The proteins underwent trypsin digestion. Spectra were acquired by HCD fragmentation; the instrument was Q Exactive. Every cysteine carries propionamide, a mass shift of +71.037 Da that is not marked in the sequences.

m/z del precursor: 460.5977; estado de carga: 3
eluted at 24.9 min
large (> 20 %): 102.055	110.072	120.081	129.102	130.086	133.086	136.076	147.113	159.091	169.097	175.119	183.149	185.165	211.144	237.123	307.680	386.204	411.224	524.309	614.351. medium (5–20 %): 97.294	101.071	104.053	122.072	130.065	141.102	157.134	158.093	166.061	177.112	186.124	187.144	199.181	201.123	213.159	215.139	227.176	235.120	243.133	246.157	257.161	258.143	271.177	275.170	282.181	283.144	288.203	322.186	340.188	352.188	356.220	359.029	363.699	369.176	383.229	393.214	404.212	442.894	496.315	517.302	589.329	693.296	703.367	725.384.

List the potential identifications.
PALELLEPIEQK
How sure: confident

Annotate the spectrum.
mz,ion
129.102,y1-H2O+
102.055,immonium E
411.224,b4+
147.113,y1+
614.351,y5+
524.309,b5+
130.086,y1-NH3+
169.097,b2+
386.204,y3-H2O+
307.680,y5++
282.181,b3+
101.071,immonium Q
258.143,y2-NH3+
275.170,y2+
496.315,a5+
404.212,y3+
517.302,y4+
356.220,internal-LEL
141.102,a2+
393.214,b4-H2O+
257.161,y2-H2O+
725.384,y6-H2O+
383.229,a4+
340.188,internal-LEP

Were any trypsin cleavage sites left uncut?
None were missed.

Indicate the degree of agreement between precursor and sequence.
Error in ppm: +0.4 (calculated m/z 460.5975).

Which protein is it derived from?
Rab GDP dissociation inhibitor beta (GDI2, P50395), residues 368 to 379.